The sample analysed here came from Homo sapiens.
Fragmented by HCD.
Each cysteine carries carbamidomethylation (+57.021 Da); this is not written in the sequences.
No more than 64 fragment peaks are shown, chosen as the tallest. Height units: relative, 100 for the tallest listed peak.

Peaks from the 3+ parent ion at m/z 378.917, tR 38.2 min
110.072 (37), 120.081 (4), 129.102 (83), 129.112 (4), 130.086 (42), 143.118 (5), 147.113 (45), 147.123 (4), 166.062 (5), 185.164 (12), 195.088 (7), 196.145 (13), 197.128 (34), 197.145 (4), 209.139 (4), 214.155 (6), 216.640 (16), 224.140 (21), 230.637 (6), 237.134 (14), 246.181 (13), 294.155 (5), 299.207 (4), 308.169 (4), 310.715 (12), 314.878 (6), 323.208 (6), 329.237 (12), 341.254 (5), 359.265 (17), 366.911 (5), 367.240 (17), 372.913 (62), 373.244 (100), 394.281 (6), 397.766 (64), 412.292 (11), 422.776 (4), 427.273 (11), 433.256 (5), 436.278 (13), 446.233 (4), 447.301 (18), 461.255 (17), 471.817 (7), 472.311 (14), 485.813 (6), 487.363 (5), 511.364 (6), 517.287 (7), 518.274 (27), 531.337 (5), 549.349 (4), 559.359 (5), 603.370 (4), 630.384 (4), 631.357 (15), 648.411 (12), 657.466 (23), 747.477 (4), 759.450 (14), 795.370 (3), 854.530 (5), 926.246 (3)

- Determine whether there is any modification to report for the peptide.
  None to report.

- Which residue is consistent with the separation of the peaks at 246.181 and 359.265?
  A difference of 113.084 is observed; it matches leucine or isoleucine (L/I), residue mass 113.084.

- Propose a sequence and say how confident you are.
  QLVHGLKLVK (99%)

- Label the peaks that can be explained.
  110.072 (Imm-H), 129.102 (y1-H2O), 130.086 (y1-NH3), 147.113 (y1), 195.088 (int. HG), 209.139 (int. VH-CO), 214.155 (a2), 224.140 (b2-H2O), 230.637 (b4-H2O++), 237.134 (int. VH), 246.181 (y2), 294.155 (int. VHG), 299.207 (int. GLK), 323.208 (b3-H2O), 329.237 (y6++), 341.254 (y3-H2O), 359.265 (y3), 372.913 (parent-H2O+++), 373.244 (parent-NH3+++), 397.766 (y7++), 412.292 (int. GLKL), 436.278 (b8-H2O++), 447.301 (y8++), 461.255 (b4-NH3), 485.813 (b9-H2O++), 487.363 (y4), 517.287 (b5-H2O), 518.274 (b5-NH3), 631.357 (b6-NH3), 657.466 (y6), 759.450 (b7-NH3)

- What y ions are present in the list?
  y1, y2, y3, y4, y6, y7 and y8.